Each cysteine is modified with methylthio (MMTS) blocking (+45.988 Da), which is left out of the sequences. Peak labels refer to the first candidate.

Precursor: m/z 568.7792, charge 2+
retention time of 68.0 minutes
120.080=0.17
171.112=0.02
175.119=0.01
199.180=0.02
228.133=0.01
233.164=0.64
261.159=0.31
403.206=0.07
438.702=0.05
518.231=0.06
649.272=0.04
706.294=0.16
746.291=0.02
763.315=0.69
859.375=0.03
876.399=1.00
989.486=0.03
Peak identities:
175.119  y(1)
403.206  y(3)
518.231  y(4)
649.272  y(5)
706.294  y(6)
763.315  y(7)
876.399  y(8)
438.702  y(8)^2
989.486  y(9)
261.159  b(2)
746.291  y(7)-17
859.375  y(8)-17
233.164  a(2)
171.112  internal LG
228.133  internal LGG
120.080  immonium F
Best candidate: FILGGMDNNR
Posterior probability: 99%
Monoisotopic mass: 1135.5444 Da | Precursor mass error: -0.5 ppm | Intensity explained: 99% | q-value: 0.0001 | Order taken from the database: none

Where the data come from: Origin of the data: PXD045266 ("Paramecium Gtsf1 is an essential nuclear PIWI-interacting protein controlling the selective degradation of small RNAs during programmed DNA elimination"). The sample was sourced from Paramecium triaurelia. Conditions of this sample: strain: 51; material: whole cells; time: about 1.5 h before onset of autogamy; extract: anti-FLAG immunoprecipitation. For digestion, trypsin was used. Instrument used: LTQ Orbitrap Elite.